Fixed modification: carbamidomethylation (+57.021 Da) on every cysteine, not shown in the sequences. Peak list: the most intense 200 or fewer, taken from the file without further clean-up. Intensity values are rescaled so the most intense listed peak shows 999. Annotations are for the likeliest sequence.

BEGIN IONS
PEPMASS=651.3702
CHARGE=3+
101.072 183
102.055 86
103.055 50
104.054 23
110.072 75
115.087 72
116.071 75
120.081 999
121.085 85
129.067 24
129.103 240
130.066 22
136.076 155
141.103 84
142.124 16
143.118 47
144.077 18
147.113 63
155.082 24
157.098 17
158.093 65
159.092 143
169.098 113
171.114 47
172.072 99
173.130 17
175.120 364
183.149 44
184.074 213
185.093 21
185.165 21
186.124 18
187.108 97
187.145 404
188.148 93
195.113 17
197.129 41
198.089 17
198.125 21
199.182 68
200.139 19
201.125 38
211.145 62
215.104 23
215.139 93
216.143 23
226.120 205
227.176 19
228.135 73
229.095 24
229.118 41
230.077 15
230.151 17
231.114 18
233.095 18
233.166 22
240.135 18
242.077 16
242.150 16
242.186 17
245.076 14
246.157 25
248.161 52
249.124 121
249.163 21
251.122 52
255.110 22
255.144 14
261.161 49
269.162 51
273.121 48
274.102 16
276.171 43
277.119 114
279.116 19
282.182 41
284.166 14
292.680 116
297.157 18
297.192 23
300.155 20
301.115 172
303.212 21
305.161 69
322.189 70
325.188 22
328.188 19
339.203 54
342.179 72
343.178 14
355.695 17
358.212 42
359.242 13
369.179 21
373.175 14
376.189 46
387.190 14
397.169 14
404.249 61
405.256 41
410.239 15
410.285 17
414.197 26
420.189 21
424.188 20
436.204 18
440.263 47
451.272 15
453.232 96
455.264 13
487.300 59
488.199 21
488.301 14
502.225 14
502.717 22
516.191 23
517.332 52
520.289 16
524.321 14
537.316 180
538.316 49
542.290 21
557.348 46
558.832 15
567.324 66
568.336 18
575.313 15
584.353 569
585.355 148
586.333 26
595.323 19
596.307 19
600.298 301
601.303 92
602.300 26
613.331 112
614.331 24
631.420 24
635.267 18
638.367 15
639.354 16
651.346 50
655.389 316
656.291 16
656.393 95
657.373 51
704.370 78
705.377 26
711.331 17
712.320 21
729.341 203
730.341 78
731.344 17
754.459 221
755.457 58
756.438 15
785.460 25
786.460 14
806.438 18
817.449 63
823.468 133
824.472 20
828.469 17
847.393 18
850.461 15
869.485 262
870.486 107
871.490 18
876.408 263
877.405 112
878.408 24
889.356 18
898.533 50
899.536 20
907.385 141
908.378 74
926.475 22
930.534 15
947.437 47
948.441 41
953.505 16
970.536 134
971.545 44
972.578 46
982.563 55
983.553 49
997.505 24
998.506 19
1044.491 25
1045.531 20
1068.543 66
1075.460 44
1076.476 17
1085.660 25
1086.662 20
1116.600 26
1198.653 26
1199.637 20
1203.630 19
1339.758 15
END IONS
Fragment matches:
y(1)	175.120
y(2)	246.157
y(3)	359.242
y(4)	487.300
y(5)	584.353
y(5)++	292.680
y(6)	655.389
y(7)	754.459
y(8)	869.485
y(9)	982.563
b(2)	172.072
b(3)	301.115
b(4)	414.197
b(5)	542.290
b(6)	613.331
b(7)++	355.695
b(8)	823.468
b(9)	970.536
b(11)	1198.653
y(1)-NH3	158.093
y(5)-NH3	567.324
y(5)-NH3++	284.166
y(6)-NH3	638.367
b(4)-NH3	397.169
b(6)-H2O	595.323
b(6)-NH3	596.307
b(8)-NH3	806.438
b(9)-NH3	953.505
a(2)	144.077
a(3)	273.121
int. APL	282.182
int. APQ	297.157
int. KAP	297.192
int. GEL	300.155
int. LDV	328.188
int. PQL	339.203
int. PLF	358.212
int. FLD	376.189
int. APQL	410.239
Imm-Q	101.072
Imm-E	102.055
Imm-F	120.081
Imm-F M+1	121.085
y(4) M+1	488.301
y(5) M+1	585.355
b(6) M+1	614.331
y(6) M+1	656.393
y(7) M+1	755.457
b(8) M+1	824.472
y(8) M+1	870.486
y(8) M+2	871.490
b(9) M+1	971.545
Proposed sequence: NGELKAPLFLDVAPQLAR
Est. probability: 99%
Chemical formula: C89H146N24O25
Precursor error: -0.2 ppm
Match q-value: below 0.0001
Residues whose order the peaks leave open: N1-G2

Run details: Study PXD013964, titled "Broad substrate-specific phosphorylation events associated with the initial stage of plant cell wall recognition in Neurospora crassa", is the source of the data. Species sampled: Neurospora crassa. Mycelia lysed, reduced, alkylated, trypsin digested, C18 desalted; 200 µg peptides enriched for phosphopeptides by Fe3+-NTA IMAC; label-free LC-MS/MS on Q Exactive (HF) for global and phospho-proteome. Conditions of this sample: strain: FGSC 2489; genotype: wild type; medium: Vogel's salts, pre-grown on 2% sucrose; treatment: D-xylose; dose: 2 mM; time: 2 minute. Proteolysis was carried out with trypsin.